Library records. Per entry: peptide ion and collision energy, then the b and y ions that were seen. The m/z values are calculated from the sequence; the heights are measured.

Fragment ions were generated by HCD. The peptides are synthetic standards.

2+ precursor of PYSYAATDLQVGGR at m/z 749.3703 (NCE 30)
> 175.119 0.969 "y1"
> 261.123 0.807 "b2"
> 289.162 0.266 "y3"
> 348.155 0.655 "b3"
> 516.289 0.222 "y5"
> 744.400 0.669 "y7"
> 845.448 0.642 "y8"
> 916.485 1.000 "y9"
> 987.522 0.955 "y10"
> 1150.585 0.371 "y11"
> 1237.617 0.810 "y12"

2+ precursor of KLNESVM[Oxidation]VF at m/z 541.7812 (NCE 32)
> 166.086 0.698 "y1"
> 242.186 0.017 "b2"
> 265.155 0.300 "y2"
> 286.656 0.014 "b5 2+"
> 336.190 0.043 "b6 2+"
> 356.229 0.030 "b3"
> 409.707 0.182 "b7 2+"
> 412.190 0.081 "y3"
> 485.272 0.076 "b4"
> 572.304 0.179 "b5"
> 671.372 1.000 "b6"
> 818.408 0.557 "b7"
> 917.476 0.177 "b8"

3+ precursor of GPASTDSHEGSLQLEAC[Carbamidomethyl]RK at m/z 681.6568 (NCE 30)
> 147.113 0.139 "y1"
> 155.081 0.802 "b2"
> 226.119 0.370 "b3"
> 313.151 0.192 "b4"
> 388.708 0.148 "y6 2+"
> 452.737 0.086 "y7 2+"
> 463.245 0.096 "y3"
> 509.279 0.057 "y8 2+"
> 529.225 0.060 "b6"
> 534.282 0.324 "y4"
> 581.306 0.065 "y10 2+"
> 634.281 0.197 "b13 2+"
> 645.827 0.107 "y11 2+"
> 663.324 0.933 "y5"
> 714.357 0.182 "y12 2+"
> 757.873 0.368 "y13 2+"
> 776.408 0.474 "y6"
> 815.386 0.319 "y14 2+"
> 865.910 0.473 "y15 2+"
> 904.467 0.225 "y7"
> 909.426 0.952 "y16 2+"
> 944.945 1.000 "y17 2+"
> 1026.412 0.069 "b11"
> 1161.604 0.167 "y10"
> 1267.555 0.076 "b13"

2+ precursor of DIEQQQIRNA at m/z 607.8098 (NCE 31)
> 204.098 0.075 "y2"
> 229.118 0.504 "b2"
> 358.161 0.199 "b3"
> 360.199 0.883 "y3"
> 473.283 0.581 "y4"
> 486.219 0.125 "b4"
> 601.342 0.651 "y5"
> 614.278 0.086 "b5"
> 729.400 0.890 "y6"
> 742.337 0.053 "b6"
> 857.459 0.778 "y7"
> 986.501 1.000 "y8"
> 1011.522 0.108 "b8"

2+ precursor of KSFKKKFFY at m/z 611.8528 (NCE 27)
> 182.081 0.146 "y1"
> 329.150 0.204 "y2"
> 476.218 0.054 "y3"
> 491.298 0.102 "b4"
> 504.289 0.088 "y7 2+"
> 521.316 1.000 "b8 2+"
> 547.805 0.459 "y8 2+"
> 604.313 0.129 "y4"
> 619.393 0.144 "b5"
> 732.408 0.143 "y5"
> 747.488 0.098 "b6"
> 860.503 0.112 "y6"
> 894.556 0.180 "b7"
> 1007.571 0.211 "y7"
> 1094.603 0.392 "y8"